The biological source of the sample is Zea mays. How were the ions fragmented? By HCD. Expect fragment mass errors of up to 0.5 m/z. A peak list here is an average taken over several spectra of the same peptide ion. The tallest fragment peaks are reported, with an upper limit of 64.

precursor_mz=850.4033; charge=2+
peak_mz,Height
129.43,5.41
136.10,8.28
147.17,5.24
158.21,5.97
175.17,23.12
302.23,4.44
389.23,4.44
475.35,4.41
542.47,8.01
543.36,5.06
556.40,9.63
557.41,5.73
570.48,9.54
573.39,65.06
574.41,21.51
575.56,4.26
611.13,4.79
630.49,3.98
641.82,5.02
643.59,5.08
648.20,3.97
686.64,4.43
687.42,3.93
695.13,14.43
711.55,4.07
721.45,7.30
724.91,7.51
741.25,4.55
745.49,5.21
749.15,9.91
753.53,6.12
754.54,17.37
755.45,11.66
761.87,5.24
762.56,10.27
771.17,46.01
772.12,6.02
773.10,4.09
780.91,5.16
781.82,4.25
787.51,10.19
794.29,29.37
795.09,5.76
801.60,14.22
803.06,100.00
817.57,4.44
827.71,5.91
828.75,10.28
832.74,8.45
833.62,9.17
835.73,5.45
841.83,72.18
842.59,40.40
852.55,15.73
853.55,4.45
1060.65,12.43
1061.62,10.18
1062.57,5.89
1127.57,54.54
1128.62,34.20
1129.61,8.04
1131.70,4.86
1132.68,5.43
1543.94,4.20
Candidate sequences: {"RTSLDGGSASGAAYSSGR": 0.99}
Chemical formula: C67H110N24O28 | Intensity explained: 42% | Backbone bonds with an ion: 7 of 17 | Order not shown by the fragments: T2-D5, G7-G11, Y14-G17
Explained peaks: Y immonium (136.10), y1-NH3 (158.21), y1 (175.17), y3-NH3 (302.23), y4-NH3 (389.23), b5-NH3 (556.40), b5 (573.39), b5 13C (574.41), b6 (630.49), y7 (711.55), b17-H2O^2 (754.54), a9 (817.57), precursor-H2O^2 (841.83), b12 (1060.65), b12 13C (1061.62), y13 (1127.57), y13 13C (1128.62), b13 (1131.70), y17 (1543.94)